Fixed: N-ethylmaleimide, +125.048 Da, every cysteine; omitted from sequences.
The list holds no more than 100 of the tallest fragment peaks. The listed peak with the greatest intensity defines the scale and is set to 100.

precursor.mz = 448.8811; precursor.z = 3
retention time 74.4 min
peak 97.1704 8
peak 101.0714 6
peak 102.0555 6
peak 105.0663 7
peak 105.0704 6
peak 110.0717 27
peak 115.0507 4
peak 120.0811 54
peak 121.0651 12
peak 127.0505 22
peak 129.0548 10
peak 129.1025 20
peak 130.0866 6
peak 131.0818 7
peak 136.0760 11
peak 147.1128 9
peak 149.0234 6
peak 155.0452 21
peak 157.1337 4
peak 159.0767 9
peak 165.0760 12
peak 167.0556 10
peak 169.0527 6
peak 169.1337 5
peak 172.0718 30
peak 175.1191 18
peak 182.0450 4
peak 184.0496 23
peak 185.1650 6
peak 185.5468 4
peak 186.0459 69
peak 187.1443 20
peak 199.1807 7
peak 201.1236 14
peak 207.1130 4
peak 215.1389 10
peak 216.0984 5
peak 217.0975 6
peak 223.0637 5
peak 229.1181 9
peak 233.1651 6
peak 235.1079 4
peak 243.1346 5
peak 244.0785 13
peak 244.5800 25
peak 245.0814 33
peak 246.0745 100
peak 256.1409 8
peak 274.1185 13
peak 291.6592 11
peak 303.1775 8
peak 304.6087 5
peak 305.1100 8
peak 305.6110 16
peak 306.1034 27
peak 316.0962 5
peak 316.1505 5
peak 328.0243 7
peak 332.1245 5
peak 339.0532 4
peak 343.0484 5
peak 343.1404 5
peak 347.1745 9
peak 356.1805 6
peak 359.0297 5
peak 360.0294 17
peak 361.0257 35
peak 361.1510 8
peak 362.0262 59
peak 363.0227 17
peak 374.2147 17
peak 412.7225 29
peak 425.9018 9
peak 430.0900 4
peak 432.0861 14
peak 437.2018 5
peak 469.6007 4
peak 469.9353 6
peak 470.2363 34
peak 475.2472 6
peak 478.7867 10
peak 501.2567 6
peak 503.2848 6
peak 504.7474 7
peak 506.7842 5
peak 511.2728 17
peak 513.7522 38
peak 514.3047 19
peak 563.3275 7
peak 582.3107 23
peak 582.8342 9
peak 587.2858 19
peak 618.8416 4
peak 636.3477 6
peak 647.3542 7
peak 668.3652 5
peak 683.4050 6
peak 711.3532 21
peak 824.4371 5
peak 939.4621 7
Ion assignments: 101.0714 (imm Q), 102.0555 (imm E), 110.0717 (imm H), 120.0811 (imm F), 155.0452 (b2-NH3), 172.0718 (b2), 175.1191 (y1), 256.1409 (y4++), 291.6592 (y5++), 303.1775 (y2), 316.1505 (internal SDL), 347.1745 (y6-H2O++), 356.1805 (y6++), 374.2147 (y3), 412.7225 (y7++), 470.2363 (y8++), 504.7474 (y9-H2O++), 511.2728 (y4), 513.7522 (y9++), 582.3107 (y5), 587.2858 (y10++), 711.3532 (y6), 824.4371 (y7), 939.4621 (y8)
Candidate: GNFSDLEAHAQR
How sure: 99%
Backbone bonds with an ion: 10 of 11
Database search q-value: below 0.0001
Precursor neutral mass: 1343.621 Da

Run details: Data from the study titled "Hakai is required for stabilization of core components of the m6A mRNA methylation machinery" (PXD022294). Source species: Drosophila melanogaster. Recorded for this sample: strain: S2R+; material: cells; genotype: control knockdown (lacZ dsRNA). Digestion was done with trypsin. The fragmentation method was HCD, and the measurements were made on Q Exactive Plus.